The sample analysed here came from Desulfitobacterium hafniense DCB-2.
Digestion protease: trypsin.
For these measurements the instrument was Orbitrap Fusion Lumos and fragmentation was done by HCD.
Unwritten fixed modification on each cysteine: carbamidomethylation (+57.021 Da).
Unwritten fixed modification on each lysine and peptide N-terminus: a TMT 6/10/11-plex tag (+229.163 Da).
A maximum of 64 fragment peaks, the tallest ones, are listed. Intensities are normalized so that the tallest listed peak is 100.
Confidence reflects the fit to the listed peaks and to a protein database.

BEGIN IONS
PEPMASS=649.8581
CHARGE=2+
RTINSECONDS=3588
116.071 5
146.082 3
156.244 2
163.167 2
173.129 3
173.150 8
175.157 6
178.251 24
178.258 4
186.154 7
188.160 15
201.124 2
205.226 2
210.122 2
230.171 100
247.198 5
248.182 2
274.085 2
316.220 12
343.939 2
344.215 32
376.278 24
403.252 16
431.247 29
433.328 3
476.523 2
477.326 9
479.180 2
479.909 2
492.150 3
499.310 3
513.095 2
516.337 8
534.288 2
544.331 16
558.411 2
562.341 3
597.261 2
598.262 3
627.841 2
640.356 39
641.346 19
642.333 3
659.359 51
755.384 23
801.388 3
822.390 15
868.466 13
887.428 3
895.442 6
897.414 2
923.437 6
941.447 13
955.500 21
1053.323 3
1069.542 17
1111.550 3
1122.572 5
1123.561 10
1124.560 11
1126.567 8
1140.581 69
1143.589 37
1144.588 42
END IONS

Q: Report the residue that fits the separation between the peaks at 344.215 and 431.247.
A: Difference 87.032, in line with serine (S) (residue mass 87.032).

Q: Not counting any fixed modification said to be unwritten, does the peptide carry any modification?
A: Yes, it has dioxidation on M5.

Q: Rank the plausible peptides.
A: {"NSLDM[Dioxidation]TK": 0.90}

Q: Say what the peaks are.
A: int SL-CO at 173.129 | int SL at 201.124 | intact tag at 230.171 | a1 at 316.220 | b1 at 344.215 | y1 at 376.278 | a2 at 403.252 | b2 at 431.247 | y2 at 477.326 | int SLDM[Dioxidation] at 479.180 | a3 at 516.337 | b3 at 544.331 | y3 at 640.356 | parent-NH3++ at 641.346 | b4-NH3 at 642.333 | b4 at 659.359 | y4 at 755.384 | b5 at 822.390 | y5 at 868.466 | a6 at 895.442 | b6 at 923.437 | y6 at 955.500

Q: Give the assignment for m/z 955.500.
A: It is y6 at m/z 955.500: the last 6 residues (SLDMTK), charge 1+.